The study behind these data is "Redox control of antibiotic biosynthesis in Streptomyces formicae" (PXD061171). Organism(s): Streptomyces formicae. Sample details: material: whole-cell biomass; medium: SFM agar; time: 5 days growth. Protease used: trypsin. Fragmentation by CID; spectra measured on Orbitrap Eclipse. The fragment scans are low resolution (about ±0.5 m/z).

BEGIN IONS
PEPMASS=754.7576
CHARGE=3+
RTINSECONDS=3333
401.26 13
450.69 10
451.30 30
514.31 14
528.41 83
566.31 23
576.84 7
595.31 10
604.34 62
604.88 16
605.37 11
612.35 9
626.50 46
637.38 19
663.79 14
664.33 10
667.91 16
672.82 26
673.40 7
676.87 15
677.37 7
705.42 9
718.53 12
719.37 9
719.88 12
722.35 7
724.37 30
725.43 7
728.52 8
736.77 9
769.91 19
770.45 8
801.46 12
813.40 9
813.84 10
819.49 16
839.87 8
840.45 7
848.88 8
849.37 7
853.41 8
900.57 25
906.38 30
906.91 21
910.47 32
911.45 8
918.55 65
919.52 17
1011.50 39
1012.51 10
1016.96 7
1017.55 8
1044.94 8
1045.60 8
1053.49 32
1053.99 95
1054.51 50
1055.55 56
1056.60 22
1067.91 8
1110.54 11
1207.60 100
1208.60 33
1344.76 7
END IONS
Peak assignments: 451.30 is y1 +K(+304.21) | 566.31 is y2 +D | 637.38 is y3 +A | 724.37 is y4 +S | 853.41 is y5 +E | 910.47 is y6 +G | 1011.50 is y7 +T | 1110.54 is y8 +V | 1207.60 is y9 +P | 604.34 is y9²⁺ | 1344.76 is y10 +H | 672.82 is y10²⁺ | 722.35 is y11²⁺ +V | 718.53 is b4 | 819.49 is b5 +T | 918.55 is b6 +V | 1055.55 is b7 +H | 528.41 is b7²⁺ | 576.84 is b8²⁺ +P | 626.50 is b9²⁺ +V | 676.87 is b10²⁺ +T | 705.42 is b11²⁺ +G | 769.91 is b12²⁺ +E | 813.84 is b13²⁺ +S | 848.88 is b14²⁺ +A | 906.38 is b15²⁺ +D | 663.79 is y10-H2O²⁺ | 801.46 is b5-H2O | 900.57 is b6-H2O | 667.91 is b10-H2O²⁺ | 725.43 is y4 13C | 911.45 is y6 13C | 919.52 is b6 13C | 1012.51 is y7 13C | 1056.60 is b7 13C | 1208.60 is y9 13C
Assignment: (+304.21)-TAQLTVHPVTGESADK(+304.21)
Chance of being right: 99%
Alternatives: nothing close
Chemical formula: C86[13C]14H166N22[15N]4O32
Precursor mass error: -0.1 ppm
Matched intensity: 69%
Source protein: Multifunctional fusion protein (secF, A0A291Q185)
Taxon: Streptomyces formicae
Residues whose order the peaks leave open: T1-L4